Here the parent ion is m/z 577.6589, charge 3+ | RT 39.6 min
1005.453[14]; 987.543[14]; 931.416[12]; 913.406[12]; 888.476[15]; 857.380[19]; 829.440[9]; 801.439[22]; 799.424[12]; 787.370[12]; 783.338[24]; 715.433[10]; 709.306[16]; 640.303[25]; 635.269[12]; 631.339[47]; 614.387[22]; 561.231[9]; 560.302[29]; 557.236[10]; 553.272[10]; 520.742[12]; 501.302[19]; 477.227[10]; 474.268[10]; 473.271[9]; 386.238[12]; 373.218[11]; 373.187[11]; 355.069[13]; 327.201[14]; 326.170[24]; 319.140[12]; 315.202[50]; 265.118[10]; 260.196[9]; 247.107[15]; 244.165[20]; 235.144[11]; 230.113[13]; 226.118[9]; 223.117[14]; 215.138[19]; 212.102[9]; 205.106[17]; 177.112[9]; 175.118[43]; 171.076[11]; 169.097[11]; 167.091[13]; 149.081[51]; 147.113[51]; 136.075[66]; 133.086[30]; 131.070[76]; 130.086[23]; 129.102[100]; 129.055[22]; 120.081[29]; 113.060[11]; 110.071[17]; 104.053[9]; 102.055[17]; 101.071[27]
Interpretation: KATSLLTQSGLASSAPAK
Probability correct: 99%
Mods: none
Share of listed intensity explained: 34%
Species: Mus musculus
Fragment annotation: 147.113: y1, 315.202: y3, 386.238: y4, 473.271: y5, 560.302: y6, 631.339: y7, 801.439: y9, 888.476: y10, 501.302: b5, 614.387: b6, 715.433: b7, 987.543: b10, 129.102: y1-H2O, 130.086: y1-NH3, 101.071: imm(Q)

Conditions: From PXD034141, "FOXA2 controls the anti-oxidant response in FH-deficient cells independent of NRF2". Source species: Mus musculus. Enzyme used for proteolysis: trypsin. Spectra were recorded on Q Exactive HF using HCD fragmentation.